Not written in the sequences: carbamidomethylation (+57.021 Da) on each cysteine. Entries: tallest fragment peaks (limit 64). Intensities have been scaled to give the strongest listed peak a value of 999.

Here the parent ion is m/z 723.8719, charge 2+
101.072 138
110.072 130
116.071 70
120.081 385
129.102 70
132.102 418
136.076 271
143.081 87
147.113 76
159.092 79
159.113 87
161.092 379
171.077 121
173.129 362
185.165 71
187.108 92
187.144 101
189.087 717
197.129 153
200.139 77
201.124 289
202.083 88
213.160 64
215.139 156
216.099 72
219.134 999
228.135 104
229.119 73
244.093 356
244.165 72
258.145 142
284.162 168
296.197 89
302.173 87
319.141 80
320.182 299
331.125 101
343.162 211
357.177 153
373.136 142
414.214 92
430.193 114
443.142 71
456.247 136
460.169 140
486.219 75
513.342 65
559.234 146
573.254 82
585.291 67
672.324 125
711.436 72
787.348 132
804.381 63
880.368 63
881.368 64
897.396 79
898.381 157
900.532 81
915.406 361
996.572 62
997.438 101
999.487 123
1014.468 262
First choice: VSNEELDQVITSL (confidence 0.99)
Calculated mass: 1445.7250 Da
Precursor mass error: +3.0 ppm
Bond coverage: 10 of 12
Observed mass: 1445.729 Da
Order not shown by the fragments: V1-S2, N3-E4
Annotation: 132.102 [y1] | 219.134 [y2] | 320.182 [y3] | 187.108 [b2] | 430.193 [b4] | 559.234 [b5] | 672.324 [b6] | 787.348 [b7] | 915.406 [b8] | 1014.468 [b9] | 201.124 [y2-H2O] | 302.173 [y3-H2O] | 897.396 [b8-H2O] | 898.381 [b8-NH3] | 159.113 [a2] | 331.125 [internal SNE] | 343.162 [internal DQV] | 357.177 [internal LDQ] | 373.136 [internal NEE] | 456.247 [internal LDQV] | 460.169 [internal SNEE] | 486.219 [internal NEEL] | 101.072 [imm(Q)]

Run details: The proteins were cleaved with trypsin. Peptide fragmentation: HCD.